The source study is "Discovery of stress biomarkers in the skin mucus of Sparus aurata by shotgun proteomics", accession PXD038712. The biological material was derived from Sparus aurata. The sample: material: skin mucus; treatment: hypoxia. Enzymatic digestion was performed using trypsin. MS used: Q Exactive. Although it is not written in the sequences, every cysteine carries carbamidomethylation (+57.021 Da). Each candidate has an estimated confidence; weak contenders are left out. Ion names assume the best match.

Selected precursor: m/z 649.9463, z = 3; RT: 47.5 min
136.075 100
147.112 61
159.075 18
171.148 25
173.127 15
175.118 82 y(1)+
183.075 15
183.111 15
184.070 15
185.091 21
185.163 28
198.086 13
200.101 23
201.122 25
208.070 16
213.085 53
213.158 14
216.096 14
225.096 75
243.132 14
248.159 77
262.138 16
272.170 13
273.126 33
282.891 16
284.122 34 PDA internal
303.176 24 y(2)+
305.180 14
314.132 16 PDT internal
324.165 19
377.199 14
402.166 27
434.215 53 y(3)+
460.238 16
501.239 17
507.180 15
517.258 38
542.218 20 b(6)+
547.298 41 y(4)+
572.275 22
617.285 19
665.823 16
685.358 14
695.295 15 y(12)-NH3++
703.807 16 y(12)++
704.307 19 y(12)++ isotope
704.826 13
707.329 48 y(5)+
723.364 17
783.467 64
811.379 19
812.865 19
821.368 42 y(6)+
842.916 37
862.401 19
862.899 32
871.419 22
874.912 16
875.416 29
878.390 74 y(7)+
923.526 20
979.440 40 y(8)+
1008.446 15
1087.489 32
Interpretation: GSNPDAPDTNTGNCLMQR (0.99)
PTMs: only the fixed ones
Chemical formula: C75H122N26O31S2
Theoretical neutral mass: 1946.8211 Da
Intensity explained: 29%
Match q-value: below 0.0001
Measured neutral mass: 1946.817 Da
Order not fixed by the main ion series: G1-A6, P7-N10
Probably mixed in: VLTDGELAPNDR, charge 2, m/z 650.33; its peaks: 213.16: b(2)+, 501.24: y(4)+, 572.28: y(5)+, 685.36: y(6)+, 871.42: y(8)+, 1087.49: y(10)+